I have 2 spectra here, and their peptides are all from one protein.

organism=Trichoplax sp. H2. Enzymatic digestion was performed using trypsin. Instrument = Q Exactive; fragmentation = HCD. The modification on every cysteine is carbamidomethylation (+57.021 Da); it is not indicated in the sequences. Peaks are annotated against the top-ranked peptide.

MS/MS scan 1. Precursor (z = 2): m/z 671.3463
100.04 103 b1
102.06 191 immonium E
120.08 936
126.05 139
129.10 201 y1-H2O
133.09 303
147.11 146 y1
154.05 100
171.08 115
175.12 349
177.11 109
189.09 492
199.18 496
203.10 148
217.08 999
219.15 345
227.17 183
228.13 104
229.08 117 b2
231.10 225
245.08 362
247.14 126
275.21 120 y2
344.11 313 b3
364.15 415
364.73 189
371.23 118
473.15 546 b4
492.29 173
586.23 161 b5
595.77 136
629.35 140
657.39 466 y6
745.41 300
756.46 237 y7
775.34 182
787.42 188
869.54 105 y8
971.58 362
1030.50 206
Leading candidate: [+42.0106]-GEDEIVPGIDKK [near certain]
Likely interfering peptide: SEFVTEECGGEGTHGFLR/3 at m/z 671.30, with y1 175.12, b2 217.08, b3 364.15, y4 492.29, y5 629.35, y7 787.42, y10 1030.50

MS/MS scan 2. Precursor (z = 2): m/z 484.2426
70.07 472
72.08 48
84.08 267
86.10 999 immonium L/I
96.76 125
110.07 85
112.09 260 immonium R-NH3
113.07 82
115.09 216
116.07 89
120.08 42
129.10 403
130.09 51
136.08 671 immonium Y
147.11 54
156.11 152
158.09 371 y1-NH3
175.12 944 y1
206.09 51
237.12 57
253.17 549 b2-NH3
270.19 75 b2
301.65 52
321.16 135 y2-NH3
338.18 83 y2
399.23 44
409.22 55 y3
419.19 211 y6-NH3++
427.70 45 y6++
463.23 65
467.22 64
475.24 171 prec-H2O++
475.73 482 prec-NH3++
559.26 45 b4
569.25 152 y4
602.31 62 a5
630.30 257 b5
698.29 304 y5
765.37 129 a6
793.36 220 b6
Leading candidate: LRECAYR [near certain]

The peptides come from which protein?
Bleomycin hydrolase (TRIADDRAFT_28626, B3S4M2, Trichoplax adhaerens).

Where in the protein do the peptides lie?
GEDEIVPGIDKK (2-13), LRECAYR (188-194).

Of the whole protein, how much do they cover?
4% (19 of 454 residues).